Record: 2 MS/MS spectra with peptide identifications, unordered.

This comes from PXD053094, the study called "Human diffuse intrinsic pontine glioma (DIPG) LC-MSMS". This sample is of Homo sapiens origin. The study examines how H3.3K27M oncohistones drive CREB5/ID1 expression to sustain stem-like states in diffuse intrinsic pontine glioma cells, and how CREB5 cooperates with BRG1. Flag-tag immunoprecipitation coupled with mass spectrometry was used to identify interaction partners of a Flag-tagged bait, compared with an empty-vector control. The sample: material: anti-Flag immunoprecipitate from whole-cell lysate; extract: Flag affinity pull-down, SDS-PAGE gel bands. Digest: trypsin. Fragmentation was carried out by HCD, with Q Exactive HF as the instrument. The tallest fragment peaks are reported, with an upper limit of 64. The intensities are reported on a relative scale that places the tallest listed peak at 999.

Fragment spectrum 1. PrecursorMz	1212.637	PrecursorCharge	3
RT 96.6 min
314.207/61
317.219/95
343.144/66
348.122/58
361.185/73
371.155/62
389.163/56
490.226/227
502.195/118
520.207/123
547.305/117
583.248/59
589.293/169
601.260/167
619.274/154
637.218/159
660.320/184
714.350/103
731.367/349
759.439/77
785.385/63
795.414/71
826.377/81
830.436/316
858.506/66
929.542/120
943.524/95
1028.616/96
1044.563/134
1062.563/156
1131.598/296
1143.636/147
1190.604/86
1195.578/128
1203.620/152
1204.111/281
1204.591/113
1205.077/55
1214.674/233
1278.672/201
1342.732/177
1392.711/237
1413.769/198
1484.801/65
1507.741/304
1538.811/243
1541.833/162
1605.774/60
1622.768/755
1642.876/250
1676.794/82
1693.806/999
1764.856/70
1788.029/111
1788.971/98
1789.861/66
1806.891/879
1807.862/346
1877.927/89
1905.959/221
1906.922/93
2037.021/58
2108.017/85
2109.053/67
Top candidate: VITLMDAPGHKDFIPNMITGAAQADVAVLVVDASR [90%]
Assignments: 1642.876 = y17; 1538.811 = b14; 1214.674 = y12; 1413.769 = y14; 1342.732 = y13; 1541.833 = y16; 1143.636 = y11; 929.542 = y9; 1028.616 = y10; 759.439 = y7; 858.506 = y8; 1484.801 = y15; 314.207 = b3

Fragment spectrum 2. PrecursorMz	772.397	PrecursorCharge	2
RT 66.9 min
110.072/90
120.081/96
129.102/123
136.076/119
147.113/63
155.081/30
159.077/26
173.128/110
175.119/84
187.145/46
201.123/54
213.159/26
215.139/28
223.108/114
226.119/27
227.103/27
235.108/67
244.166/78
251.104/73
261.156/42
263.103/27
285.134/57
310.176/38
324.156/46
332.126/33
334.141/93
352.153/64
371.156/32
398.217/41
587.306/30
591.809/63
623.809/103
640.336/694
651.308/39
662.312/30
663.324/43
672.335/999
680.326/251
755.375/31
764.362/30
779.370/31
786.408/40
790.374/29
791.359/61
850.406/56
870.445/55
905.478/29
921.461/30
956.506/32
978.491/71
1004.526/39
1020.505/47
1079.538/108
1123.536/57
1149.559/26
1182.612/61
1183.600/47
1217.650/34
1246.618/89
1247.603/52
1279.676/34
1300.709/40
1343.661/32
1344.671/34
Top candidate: SYTITGLQPGTDYK [90%]
Assignments: 680.326 = y6; 129.102 = y1-H2O; 136.076 = Y immonium; 223.108 = a2; 1079.538 = y10; 334.141 = b3-H2O; 251.104 = b2; 978.491 = y9; 352.153 = b3; 147.113 = y1; 791.359 = y7-NH3; 324.156 = a3; 310.176 = y2; 371.156 = int. PGTD; 921.461 = y8; 662.312 = y6-H2O; 790.374 = y7-H2O